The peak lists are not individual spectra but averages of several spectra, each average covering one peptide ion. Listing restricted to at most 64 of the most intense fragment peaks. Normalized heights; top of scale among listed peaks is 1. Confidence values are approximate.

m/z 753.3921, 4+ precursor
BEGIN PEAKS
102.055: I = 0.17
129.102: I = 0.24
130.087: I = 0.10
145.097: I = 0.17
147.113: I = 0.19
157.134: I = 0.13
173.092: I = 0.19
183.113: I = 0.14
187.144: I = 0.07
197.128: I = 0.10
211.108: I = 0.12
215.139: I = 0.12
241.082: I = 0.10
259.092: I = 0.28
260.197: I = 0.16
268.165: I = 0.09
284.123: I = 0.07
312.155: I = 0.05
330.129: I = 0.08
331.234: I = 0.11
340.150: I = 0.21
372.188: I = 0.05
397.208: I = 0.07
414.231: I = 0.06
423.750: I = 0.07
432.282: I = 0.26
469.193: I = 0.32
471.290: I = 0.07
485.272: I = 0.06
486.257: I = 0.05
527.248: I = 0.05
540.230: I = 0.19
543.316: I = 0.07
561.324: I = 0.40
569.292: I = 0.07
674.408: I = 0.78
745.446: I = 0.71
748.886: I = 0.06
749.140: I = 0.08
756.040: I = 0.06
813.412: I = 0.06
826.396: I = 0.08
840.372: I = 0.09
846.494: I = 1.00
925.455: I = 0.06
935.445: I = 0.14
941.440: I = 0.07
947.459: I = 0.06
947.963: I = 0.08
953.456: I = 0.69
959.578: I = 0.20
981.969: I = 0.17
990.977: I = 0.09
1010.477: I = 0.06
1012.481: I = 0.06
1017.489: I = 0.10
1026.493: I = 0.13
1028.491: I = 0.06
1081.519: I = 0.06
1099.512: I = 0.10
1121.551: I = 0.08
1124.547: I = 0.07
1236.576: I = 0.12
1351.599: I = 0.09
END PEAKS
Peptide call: Q[-17.0265]VEEAGDKLPADDKTAIESALTALETALK, probability 99%
Modifications: cyclisation to pyroglutamate on Q1 | Formula: C130H216N32O49 | Calculated monoisotopic mass: 3009.5394 Da | Matched intensity: 91% | Cleavages seen: 21 of 28 | From protein: Chaperone protein DnaK (dnaK, P0A6Y8) | Protein's organism: Escherichia coli
What each peak is:
mz,ion
102.055,immonium E
129.102,y1-H2O
130.087,y1-NH3
145.097,internal-TA-CO
147.113,y1
173.092,internal-TA
183.113,a2
187.144,internal-LT-CO
197.128,internal-LT-H2O
211.108,b2
215.139,internal-LT
241.082,internal-EE-H2O
259.092,internal-EE
260.197,y2
284.123,internal-PAD
312.155,a3
330.129,internal-EEA
331.234,y3
340.150,b3
372.188,internal-AGDK
397.208,internal-LPAD
414.231,internal-GDKL
423.750,y8(2+)
432.282,y4
469.193,b4
471.290,y9-H2O(2+)
527.248,internal-PADDK
540.230,b5
543.316,y5-H2O
561.324,y5
674.408,y6
745.446,y7
748.886,precursor-H2O(4+)
749.140,precursor-NH3(4+)
756.040,b22(3+)
826.396,b16(2+)
840.372,b8
846.494,y8
925.455,a9
935.445,b9-H2O
947.459,b18(2+)
947.963,b18(2+) M+1
953.456,b9
959.578,y9
981.969,b19-H2O(2+)
990.977,b19(2+)
1017.489,b20-H2O(2+)
1026.493,b20(2+)
1121.551,b11
1124.547,b22-H2O(2+)
1236.576,b12
1351.599,b13

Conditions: Sample origin: Escherichia coli. The experiment used HCD for fragmentation.